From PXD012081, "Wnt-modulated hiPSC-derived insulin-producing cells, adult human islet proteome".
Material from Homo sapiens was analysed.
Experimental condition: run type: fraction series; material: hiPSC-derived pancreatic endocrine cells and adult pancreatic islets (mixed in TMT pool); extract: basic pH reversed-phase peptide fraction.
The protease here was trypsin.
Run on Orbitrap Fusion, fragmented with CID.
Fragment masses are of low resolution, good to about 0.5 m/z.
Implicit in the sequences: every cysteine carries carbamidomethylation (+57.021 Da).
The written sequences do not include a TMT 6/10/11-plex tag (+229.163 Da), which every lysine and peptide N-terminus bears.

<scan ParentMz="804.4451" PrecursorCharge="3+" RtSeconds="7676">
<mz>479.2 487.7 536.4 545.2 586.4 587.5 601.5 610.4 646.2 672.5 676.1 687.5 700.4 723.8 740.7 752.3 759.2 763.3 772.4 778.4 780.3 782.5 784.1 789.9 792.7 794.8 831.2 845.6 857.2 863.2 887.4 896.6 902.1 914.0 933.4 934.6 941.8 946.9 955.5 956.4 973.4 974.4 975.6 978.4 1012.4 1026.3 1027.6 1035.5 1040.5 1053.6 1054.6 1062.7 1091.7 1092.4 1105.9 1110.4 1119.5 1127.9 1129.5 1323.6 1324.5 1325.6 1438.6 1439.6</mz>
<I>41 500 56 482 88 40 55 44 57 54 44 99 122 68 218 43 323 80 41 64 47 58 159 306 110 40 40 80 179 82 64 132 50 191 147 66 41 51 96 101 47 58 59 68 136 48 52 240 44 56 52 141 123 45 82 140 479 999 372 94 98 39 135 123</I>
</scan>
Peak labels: y6^2+ or b7^2+ (487.7), y7^2+ (545.2), b16^2+ (1119.5), y16^2+ (1035.5), y14^2+ (914.0), b15^2+ (1062.7), b14^2+ (1012.4), b11 (1438.6), b11 isotope (1439.6), b4 (687.5), b10 isotope (1324.5), b13^2+ (955.5), b10 (1323.6), b3 (586.4), y13^2+ (863.2), b6 (887.4), b7 (974.4), b5-H2O (782.5), b3 isotope (587.5)
Candidates: {"LNETLSSFSDDNKITIR": "99%"}
Modified residues: only the fixed ones | Matched intensity: 39% | Bond coverage: 11 of 16 | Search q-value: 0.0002 | Protein: Ubiquitin carboxyl-terminal hydrolase 47 (USP47, Q96K76) | Position in protein: 1097-1113 | Measured neutral mass: 2410.313 Da